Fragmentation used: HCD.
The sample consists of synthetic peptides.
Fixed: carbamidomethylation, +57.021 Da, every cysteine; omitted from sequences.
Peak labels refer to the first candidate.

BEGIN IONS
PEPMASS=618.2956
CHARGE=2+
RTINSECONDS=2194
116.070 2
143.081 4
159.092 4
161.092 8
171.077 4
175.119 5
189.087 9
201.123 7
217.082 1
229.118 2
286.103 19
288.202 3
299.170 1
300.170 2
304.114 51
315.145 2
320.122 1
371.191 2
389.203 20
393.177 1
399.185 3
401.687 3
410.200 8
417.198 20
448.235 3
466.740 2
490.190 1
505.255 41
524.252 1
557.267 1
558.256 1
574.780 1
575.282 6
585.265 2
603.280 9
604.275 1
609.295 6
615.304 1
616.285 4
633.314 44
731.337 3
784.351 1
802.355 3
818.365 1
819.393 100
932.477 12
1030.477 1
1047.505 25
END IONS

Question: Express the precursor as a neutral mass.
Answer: Subtract 1.00728 from the m/z and multiply the result by 2: 1234.577 Da.

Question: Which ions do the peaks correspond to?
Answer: {"y(1)": 175.119, "y(2)": 288.202, "y(3)": 448.235, "y(4)": 505.255, "y(5)": 633.314, "y(6)": 819.393, "y(6) 2+": 410.200, "y(7)": 932.477, "y(7) 2+": 466.740, "y(8)": 1047.505, "y(8) 2+": 524.252, "y(9) 2+": 574.780, "b(2)": 189.087, "b(3)": 304.114, "b(4)": 417.198, "b(5)": 603.280, "b(6)": 731.337, "y(5)-NH3": 616.285, "y(6)-NH3 2+": 401.687, "y(8)-NH3": 1030.477, "b(2)-H2O": 171.077, "b(3)-H2O": 286.103, "b(4)-H2O": 399.185, "b(5)-H2O": 585.265, "a(2)": 161.092, "a(4)": 389.203, "a(5)": 575.282, "parent-H2O 2+": 609.295, "int. DI-CO": 201.123, "int. TD": 217.082, "int. DI": 229.118, "int. IW": 300.170, "int. WQ": 315.145, "Imm-W": 159.092}

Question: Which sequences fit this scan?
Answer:
1) STDIWQGCLR (99%)